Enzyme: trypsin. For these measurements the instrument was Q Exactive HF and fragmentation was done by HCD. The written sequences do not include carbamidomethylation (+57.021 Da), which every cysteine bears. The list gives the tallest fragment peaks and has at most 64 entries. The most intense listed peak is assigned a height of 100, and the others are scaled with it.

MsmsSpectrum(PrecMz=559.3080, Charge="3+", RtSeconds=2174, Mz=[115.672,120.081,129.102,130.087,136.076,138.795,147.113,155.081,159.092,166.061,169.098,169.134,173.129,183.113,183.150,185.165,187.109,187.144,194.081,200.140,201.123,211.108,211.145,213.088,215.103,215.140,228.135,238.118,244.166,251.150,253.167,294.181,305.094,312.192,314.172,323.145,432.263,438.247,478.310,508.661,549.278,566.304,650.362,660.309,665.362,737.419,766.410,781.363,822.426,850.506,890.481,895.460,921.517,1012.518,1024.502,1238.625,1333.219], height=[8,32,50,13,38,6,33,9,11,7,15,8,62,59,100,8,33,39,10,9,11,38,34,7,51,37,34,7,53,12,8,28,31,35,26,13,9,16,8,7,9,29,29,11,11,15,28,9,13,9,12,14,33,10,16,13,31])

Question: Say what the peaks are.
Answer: 129.102 = y1-H2O, 130.087 = y1-NH3, 147.113 = y1, 200.140 = a2, 211.108 = b2-NH3, 228.135 = b2, 244.166 = y2, 294.181 = internal-PIT-H2O, 312.192 = internal-PIT, 323.145 = internal-QGH, 438.247 = y4, 549.278 = y5-NH3, 566.304 = y5, 665.362 = y6, 766.410 = y7, 895.460 = y8, 1024.502 = y9, 1238.625 = y11

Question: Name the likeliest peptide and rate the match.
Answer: LNPITIEETVQGHPK
Est. probability: 99%

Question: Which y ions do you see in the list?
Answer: y1, y2, y4, y5, y6, y7, y8, y9 and y11.

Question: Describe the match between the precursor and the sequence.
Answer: theoretical_mz=559.3053; error=+4.8 ppm.

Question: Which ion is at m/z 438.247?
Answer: The annotation at m/z 438.247 is y4, which stands for the last 4 residues (GHPK), charge 1+.